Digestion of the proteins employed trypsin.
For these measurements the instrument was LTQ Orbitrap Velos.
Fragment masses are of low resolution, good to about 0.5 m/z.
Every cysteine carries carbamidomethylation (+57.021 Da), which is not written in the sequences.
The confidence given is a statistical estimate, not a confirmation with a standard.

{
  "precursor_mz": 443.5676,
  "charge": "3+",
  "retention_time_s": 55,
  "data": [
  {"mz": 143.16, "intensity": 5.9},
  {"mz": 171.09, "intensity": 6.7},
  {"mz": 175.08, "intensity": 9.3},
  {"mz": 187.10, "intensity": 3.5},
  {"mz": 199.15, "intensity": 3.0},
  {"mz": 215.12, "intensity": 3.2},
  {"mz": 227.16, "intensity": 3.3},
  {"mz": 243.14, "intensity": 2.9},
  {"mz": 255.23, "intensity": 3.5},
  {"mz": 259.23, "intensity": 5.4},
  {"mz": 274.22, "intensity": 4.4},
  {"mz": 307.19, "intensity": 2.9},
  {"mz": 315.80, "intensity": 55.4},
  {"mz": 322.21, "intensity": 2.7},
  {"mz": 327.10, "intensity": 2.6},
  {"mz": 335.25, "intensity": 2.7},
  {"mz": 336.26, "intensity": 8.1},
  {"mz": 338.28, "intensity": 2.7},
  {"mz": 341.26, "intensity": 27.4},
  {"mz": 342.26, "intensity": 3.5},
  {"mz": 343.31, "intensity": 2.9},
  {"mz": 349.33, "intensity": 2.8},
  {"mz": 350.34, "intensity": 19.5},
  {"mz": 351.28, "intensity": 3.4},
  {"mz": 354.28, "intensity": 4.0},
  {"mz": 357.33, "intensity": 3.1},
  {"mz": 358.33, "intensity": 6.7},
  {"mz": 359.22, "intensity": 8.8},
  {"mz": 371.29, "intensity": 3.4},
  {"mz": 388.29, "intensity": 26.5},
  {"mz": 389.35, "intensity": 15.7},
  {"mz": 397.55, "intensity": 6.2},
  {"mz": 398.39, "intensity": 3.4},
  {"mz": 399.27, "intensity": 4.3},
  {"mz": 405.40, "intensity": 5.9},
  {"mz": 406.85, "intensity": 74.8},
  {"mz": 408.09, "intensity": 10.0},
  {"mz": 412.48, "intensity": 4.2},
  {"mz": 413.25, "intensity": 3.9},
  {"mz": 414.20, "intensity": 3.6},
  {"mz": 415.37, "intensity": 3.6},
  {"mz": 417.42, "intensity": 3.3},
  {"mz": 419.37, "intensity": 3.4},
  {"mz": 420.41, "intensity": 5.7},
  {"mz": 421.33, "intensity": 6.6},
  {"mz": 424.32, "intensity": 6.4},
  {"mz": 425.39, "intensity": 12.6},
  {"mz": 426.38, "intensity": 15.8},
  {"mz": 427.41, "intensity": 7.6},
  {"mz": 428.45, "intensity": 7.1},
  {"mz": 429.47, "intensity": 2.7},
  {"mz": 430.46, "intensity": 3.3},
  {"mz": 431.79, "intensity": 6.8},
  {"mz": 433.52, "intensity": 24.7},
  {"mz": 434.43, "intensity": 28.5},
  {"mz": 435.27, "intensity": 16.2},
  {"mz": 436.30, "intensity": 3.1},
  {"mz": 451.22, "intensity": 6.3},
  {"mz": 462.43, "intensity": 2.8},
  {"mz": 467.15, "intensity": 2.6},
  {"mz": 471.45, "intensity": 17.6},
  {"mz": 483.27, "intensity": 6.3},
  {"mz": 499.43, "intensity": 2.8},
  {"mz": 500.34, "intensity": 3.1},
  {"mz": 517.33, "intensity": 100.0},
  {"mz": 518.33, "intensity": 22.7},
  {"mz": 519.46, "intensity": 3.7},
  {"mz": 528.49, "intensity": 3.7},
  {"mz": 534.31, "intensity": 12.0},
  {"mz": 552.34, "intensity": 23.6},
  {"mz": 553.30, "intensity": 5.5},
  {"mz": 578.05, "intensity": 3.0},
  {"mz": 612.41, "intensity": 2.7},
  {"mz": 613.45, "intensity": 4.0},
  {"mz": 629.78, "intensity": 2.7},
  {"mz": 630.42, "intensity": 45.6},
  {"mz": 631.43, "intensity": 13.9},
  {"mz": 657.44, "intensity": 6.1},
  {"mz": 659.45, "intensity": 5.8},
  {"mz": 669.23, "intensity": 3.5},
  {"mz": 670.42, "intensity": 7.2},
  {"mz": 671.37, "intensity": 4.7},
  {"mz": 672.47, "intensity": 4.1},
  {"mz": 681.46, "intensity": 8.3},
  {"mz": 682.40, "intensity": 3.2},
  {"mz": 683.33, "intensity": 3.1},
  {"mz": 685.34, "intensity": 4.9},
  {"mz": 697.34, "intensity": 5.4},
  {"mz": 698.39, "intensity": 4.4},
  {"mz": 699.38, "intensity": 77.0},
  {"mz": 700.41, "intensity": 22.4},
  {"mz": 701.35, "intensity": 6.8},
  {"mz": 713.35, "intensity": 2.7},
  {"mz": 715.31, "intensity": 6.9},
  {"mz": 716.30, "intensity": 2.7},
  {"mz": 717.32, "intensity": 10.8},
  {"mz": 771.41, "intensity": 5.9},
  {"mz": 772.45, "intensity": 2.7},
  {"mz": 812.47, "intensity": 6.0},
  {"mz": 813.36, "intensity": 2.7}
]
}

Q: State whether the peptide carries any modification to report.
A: No, none.

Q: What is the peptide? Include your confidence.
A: HIAETFLENVR (confidence 0.99)

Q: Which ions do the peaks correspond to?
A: y4+ 517.33; b6+ 699.38; b7++ 406.85; y5++ 315.80; y5+ 630.42; b6-H2O++ 341.26; y3+ 388.29; b5+ 552.34; y4+ iso1 518.33; b6+ iso1 700.41; b6++ 350.34; b8++ 471.45; y5+ iso1 631.43; b5-H2O+ 534.31; y1+ 175.08; b4+ 451.22; b7+ 812.47; b5+ iso1 553.30; y2+ 274.22; b3+ 322.21; b7+ iso1 813.36